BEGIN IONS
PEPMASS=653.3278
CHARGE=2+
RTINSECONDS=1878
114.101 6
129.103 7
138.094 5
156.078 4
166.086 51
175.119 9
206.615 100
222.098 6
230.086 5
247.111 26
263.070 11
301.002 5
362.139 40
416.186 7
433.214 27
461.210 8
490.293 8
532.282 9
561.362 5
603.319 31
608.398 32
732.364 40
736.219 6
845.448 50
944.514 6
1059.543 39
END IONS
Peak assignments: 175.119 y1 | 247.111 b2 | 263.070 internal M(ox)D | 362.139 b3 | 416.186 y4-NH3 | 433.214 y4 | 461.210 b4 | 532.282 y5 | 603.319 y6 | 732.364 y7 | 845.448 y8 | 944.514 y9 | 1059.543 y10
Ranking:
* VM(ox)DVLEAVSGNR, 99%
Molecular formula: C53H92N16O20S
Precursor error: +1.2 ppm
Cleavages seen: 8 of 11
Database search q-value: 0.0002
Source protein: Membrane-bound hydrogenase subunit alpha (mbhL, Q8U0Z6)
Position in protein: 138-149
Neutral mass: 1304.641 Da
Order not fixed by the main ion series: V1-M2, S9-N11

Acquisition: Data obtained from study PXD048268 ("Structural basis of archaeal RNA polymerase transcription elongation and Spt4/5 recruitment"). The sample was taken from Pyrococcus furiosus. Experimental condition: strain: HisOnly; material: His-tag affinity eluate from cell lysate; genotype: plasmid expressing 6xHis-tag only; treatment: pulldown bait: His-tag only (control); time: 12 hours growth; medium: half-strength SME with yeast extract, peptone, pyruvate; setting: 95 °C, anaerobic. The protease used was trypsin. The spectra were recorded on Q Exactive HF.